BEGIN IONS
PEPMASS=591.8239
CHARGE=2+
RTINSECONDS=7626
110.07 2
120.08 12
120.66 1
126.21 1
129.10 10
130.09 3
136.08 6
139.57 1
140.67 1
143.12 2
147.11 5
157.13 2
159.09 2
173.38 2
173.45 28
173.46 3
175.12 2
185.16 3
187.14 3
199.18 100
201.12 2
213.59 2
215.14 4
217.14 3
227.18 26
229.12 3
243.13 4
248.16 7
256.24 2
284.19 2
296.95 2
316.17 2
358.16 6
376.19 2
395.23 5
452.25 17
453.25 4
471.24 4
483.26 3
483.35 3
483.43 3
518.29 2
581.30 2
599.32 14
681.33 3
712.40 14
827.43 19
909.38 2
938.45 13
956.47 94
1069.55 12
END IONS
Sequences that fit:
#1 LIEDLFGFTK: 99%
Elemental formula: C57H87N11O16
Mass error: +0.0 ppm
Explained intensity: 80%
Bond coverage: 9 of 9
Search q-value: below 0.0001
Neutral mass: 1181.633 Da
Fragment assignments:
- 120.08: imm(F)
- 129.10: y(1)-18
- 130.09: y(1)-17
- 147.11: y(1)
- 199.18: a(2)
- 201.12: int. DL-28
- 215.14: int. IE-28
- 227.18: b(2)
- 229.12: int. DL
- 243.13: int. IE
- 248.16: y(2)
- 358.16: int. IED
- 376.19: int. DLF
- 395.23: y(3)
- 452.25: y(4)
- 471.24: b(4)
- 599.32: y(5)
- 712.40: y(6)
- 827.43: y(7)
- 938.45: y(8)-18
- 956.47: y(8)
- 1069.55: y(9)

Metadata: Sample conditions: material: cell lysate; treatment: vehicle (DMSO); time: 4 h. For digestion, trypsin was used. The data come from Orbitrap Fusion.